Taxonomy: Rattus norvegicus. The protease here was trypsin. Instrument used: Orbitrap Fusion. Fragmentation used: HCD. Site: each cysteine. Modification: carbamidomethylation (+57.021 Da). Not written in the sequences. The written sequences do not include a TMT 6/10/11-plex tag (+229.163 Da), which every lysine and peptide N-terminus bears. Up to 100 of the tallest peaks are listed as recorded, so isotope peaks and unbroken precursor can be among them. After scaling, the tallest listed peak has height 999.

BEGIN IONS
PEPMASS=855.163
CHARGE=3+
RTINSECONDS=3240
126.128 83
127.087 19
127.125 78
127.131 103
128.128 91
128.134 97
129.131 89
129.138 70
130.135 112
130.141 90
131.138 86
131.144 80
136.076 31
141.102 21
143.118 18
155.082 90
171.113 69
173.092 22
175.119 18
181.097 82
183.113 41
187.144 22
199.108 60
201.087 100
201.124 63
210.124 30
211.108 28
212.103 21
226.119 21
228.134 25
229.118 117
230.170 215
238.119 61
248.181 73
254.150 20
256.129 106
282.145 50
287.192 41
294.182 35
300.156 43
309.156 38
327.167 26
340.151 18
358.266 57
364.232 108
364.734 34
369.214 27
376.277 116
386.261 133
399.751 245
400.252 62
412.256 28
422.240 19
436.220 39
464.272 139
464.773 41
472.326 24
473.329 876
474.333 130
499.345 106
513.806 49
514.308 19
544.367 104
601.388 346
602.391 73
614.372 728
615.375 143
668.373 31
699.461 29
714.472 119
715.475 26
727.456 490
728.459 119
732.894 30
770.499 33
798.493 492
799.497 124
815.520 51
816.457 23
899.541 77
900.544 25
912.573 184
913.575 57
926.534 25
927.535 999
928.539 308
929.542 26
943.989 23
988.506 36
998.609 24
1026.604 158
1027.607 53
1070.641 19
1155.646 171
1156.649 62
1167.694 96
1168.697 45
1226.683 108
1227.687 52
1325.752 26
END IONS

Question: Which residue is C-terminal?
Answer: Lysine, symbol K.

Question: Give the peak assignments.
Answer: y1 = 376.28, y2 = 473.33, y3 = 544.37, y4 = 601.39, y5 = 714.47, y6 = 815.52, y7 = 912.57, y9 = 1070.64, y10 = 1167.69, b1 = 287.19, b2 = 386.26, b3 = 499.35, b4 = 614.37, b5 = 727.46, b6 = 798.49, b7 = 927.54, b8 = 1026.60, b9 = 1155.65, b10 = 1226.68, b11 = 1325.75, y6-NH3 2+ = 399.75, a2 = 358.27, a5 = 699.46, a6 = 770.50, a7 = 899.54, a8 = 998.61, internal-PG-CO = 127.09, internal-AV-CO = 143.12, internal-PG = 155.08, internal-AV = 171.11, internal-AE-CO = 173.09, internal-TP-H2O = 181.10, internal-TP = 199.11, internal-AE = 201.09, internal-ID-CO = 201.12, internal-APG = 226.12, internal-ID = 229.12, internal-PGT-H2O = 238.12, internal-PGT = 256.13, internal-DLA = 300.16, internal-APGT = 327.17, internal-PTIG = 369.21, cleaved tag = 230.17, reporter ion = 126.13, reporter ion = 127.13, reporter ion = 127.13, reporter ion = 128.13, reporter ion = 128.13, reporter ion = 129.13, reporter ion = 129.14, reporter ion = 130.14, reporter ion = 130.14, reporter ion = 131.14, reporter ion = 131.14, y6-NH3 2+ isotope = 400.25, y2 isotope = 474.33, y4 isotope = 602.39, b4 isotope = 615.38, y5 isotope = 715.48, b5 isotope = 728.46, b6 isotope = 799.50, a7 isotope = 900.54, y7 isotope = 913.58, b7 isotope = 928.54, b7 2nd isotope = 929.54, b8 isotope = 1027.61, b9 isotope = 1156.65, y10 isotope = 1168.70, b10 isotope = 1227.69

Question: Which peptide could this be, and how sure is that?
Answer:
* GVIDLAEVEAVAPGTPTIGAPK (prob. 0.99)

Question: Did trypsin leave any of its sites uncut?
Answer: Missed sites: 0.